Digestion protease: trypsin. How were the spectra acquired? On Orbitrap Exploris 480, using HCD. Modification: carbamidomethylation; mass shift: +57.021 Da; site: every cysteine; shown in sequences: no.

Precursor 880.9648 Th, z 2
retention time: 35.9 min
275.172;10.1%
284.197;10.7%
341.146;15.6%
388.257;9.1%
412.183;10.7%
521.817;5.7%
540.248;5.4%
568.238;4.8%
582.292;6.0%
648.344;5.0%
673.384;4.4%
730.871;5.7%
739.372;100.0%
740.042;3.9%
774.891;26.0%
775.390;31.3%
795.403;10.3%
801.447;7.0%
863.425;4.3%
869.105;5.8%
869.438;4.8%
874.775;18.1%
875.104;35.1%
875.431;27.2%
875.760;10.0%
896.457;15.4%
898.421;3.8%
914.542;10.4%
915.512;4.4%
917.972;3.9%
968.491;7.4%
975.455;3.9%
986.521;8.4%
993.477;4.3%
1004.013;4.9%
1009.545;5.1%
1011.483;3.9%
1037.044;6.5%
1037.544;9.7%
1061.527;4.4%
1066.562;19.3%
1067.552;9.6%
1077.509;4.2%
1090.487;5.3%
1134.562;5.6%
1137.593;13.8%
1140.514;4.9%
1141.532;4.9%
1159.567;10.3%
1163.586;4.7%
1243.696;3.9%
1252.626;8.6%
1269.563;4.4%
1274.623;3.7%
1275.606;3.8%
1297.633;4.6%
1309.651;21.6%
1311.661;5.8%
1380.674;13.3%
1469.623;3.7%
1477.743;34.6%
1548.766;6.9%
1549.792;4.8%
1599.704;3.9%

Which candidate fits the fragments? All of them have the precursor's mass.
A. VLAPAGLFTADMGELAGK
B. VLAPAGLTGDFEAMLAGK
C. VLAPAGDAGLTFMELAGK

Answer C: VLAPAGDAGLTFMELAGK. Looking at matched b and y ions, we get 10 for A, 10 for B and 16 for C.

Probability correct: 0.99
Fragment ions: y3 = 275.172; b3 = 284.197; int PAGD = 341.146; y4 = 388.257; int PAGDA = 412.183; y6 = 648.344; y15-NH3++ = 730.871; y15++ = 739.372; y16++ = 774.891; y16++ isotope = 775.390; y7 = 795.403; y8 = 896.457; y9 = 1009.545; y10 = 1066.562; y11 = 1137.593; y12 = 1252.626; y13 = 1309.651; y14 = 1380.674; y15 = 1477.743; y16 = 1548.766